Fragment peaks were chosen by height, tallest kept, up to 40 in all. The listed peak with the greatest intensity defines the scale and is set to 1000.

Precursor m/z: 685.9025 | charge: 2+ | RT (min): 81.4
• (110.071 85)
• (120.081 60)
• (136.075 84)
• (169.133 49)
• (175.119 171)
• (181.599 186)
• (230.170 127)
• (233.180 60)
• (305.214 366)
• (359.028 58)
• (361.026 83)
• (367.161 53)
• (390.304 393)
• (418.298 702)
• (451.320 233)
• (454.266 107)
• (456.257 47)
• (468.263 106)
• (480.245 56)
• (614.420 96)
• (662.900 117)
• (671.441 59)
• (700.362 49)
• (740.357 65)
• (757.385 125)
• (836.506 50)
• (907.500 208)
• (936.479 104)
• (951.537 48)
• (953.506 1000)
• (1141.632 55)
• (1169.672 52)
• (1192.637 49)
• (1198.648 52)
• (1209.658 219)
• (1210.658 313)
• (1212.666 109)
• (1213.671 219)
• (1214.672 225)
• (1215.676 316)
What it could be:
#1 (tmtpro)-IPVGPET(fo)LGR	long shot, 35%
Neutral mass: 1369.790 Da
Peak annotations: y1 175.119; intact tag 305.214; a1 390.304; b1 418.298; y4-H2O 456.257; PVGPE internal 480.245; b3 614.420; b4 671.441; y6 700.362; y7-NH3 740.357; y7 757.385; y9-NH3 936.479; y9 953.506

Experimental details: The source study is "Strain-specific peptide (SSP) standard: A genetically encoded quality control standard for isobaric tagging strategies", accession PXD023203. The biological source of the sample is Mus musculus. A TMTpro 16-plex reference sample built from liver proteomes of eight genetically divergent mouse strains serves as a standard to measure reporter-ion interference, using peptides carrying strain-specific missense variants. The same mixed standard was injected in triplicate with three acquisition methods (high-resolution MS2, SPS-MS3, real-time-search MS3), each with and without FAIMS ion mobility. Experimental condition: material: liver; mixed channels: liver from 8 mouse strains (129S1/SvImJ, A/J, C57BL/6J, CAST/EiJ, NOD/ShiLtJ, NZO/HlLtJ, PWK/PhJ, WSB/EiJ). Proteins were cut into peptides with trypsin. Peptides were fragmented with HCD and the spectra were recorded on Orbitrap Eclipse.